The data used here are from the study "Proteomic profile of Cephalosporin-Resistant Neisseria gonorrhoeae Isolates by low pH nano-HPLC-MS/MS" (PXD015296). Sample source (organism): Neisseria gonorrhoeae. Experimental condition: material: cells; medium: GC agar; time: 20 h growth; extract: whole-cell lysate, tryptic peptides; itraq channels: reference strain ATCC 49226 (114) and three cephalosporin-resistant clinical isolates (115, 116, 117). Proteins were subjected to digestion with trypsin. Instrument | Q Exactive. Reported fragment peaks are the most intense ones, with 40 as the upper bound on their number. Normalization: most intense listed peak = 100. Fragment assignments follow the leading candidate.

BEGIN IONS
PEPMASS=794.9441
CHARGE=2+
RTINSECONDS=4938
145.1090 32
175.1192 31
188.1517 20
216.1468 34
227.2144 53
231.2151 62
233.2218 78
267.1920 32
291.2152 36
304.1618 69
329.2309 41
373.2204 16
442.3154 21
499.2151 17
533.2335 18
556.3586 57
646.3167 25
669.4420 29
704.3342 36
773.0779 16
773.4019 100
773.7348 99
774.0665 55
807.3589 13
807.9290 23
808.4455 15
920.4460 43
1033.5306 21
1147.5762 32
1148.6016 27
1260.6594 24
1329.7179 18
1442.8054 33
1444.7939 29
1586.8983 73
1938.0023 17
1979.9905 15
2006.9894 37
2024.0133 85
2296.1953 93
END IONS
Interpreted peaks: y1 175.12, y2 304.16, y6 807.36, y7 920.45, y8 1033.53, y9 1147.58, y10 1260.66, b1 216.15, b2 329.23, b3 442.32, b4 556.36, b5 669.44, y4-NH3 499.22, a1 188.15, intact tag 145.11
Sequence: [+144.1021]-ALLNILQYPDER
Match confidence: 99%
Formula: C69[13C]3H117N18[15N]O21 | Bonds covered: 8 of 11 | Protein's organism: Neisseria gonorrhoeae